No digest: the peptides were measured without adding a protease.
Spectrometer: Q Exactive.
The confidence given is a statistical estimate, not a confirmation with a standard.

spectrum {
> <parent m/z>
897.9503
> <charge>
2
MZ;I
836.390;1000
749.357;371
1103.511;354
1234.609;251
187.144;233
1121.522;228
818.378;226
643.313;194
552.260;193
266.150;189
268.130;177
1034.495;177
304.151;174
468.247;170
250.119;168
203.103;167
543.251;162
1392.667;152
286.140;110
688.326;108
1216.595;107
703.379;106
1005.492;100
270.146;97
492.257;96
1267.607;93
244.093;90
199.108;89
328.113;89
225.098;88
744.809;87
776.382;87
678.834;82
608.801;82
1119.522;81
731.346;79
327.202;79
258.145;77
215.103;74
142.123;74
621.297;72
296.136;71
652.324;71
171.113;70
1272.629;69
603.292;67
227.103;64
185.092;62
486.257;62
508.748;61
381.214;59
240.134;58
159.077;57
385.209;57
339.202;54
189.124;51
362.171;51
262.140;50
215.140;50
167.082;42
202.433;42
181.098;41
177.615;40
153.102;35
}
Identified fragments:
ion	m/z
y2+	189.124
y3+	304.151
b2+	225.098
b3+	296.136
b5+	492.257
b6+	621.297
b8+	749.357
b9+	836.390
b11+	1034.495
b12+	1121.522
b13+	1234.609
b15+	1392.667
y2-H2O+	171.113
y3-H2O+	286.140
y4-H2O+	385.209
b6-H2O+	603.292
b8-H2O+	731.346
b9-H2O+	818.378
b11-H2O++	508.748
b12-H2O+	1103.511
b12-H2O++	552.260
b13-H2O+	1216.595
b13-H2O++	608.801
b14-H2O++	652.324
internal SA	159.077
internal SP-H2O	167.082
internal PT-H2O	181.098
internal SP	185.092
internal PT	199.108
internal VD	215.103
internal SAV-H2O	240.134
internal SAV	258.145
internal PTSIS	486.257
Proposed sequence: HSAPVEGASPTSISAVDGL (99%)
Formula: C76H123N21O29
Calculated mass: 1793.8796 Da
Mass error: +3.6 ppm
Explained intensity: 60%
Bond coverage: 12 of 18
Protein match: Class II histocompatibility antigen, M alpha chain (H2-DMa, P28078)